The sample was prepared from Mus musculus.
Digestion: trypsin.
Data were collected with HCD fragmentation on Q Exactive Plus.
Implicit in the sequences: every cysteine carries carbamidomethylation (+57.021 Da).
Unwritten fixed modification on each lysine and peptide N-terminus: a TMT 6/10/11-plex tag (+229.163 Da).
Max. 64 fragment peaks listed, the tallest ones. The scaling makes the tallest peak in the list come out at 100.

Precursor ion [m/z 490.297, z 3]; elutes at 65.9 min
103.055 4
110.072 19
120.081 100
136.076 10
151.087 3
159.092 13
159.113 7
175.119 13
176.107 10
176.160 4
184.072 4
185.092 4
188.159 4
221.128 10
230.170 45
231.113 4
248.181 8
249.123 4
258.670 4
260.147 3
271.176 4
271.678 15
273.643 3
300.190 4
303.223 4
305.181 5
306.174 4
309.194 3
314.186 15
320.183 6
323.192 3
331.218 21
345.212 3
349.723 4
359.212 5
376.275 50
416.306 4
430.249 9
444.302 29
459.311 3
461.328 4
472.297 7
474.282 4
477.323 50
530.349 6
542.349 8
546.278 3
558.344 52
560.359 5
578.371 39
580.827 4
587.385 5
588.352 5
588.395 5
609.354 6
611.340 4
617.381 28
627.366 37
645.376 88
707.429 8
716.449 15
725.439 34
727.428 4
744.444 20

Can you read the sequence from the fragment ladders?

The precursor at m/z 490.297, charge 3+, has a neutral mass of 1467.869 Da.

The y ladder begins at 19.018 (water plus a proton) and is read from the C-terminus:
y1 376.275: +357.257 = K(+229.16)
y2 477.323: +101.048 = T
y3 578.371: +101.048 = T
y4 725.439: +147.068 = F
Intact peptide (MH+) less the final y ion: 743.44 = residues left unassigned

b series, read from the N-terminus, beginning at a proton (1.007):
b1 331.218: +330.211 = T with the terminal +229.16
b2 444.302: +113.084 = L/I
b3 558.344: +114.042 = N
b4 645.376: +87.032 = S
b5 744.444: +99.068 = V

The peptide in the match is TLNSVFTTK, at 1467.870 Da by calculation. These steps cannot tell L from I.

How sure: firm
Matched peaks: 120.081 is imm F | 221.128 is internal FT-CO | 230.170 is cleaved tag | 231.113 is internal FT-H2O | 249.123 is internal FT | 303.223 is a1+ | 331.218 is b1+ | 376.275 is y1+ | 416.306 is a2+ | 444.302 is b2+ | 459.311 is y2-H2O+ | 477.323 is y2+ | 530.349 is a3+ | 558.344 is b3+ | 560.359 is y3-H2O+ | 578.371 is y3+ | 617.381 is a4+ | 627.366 is b4-H2O+ | 645.376 is b4+ | 707.429 is y4-H2O+ | 716.449 is a5+ | 725.439 is y4+ | 744.444 is b5+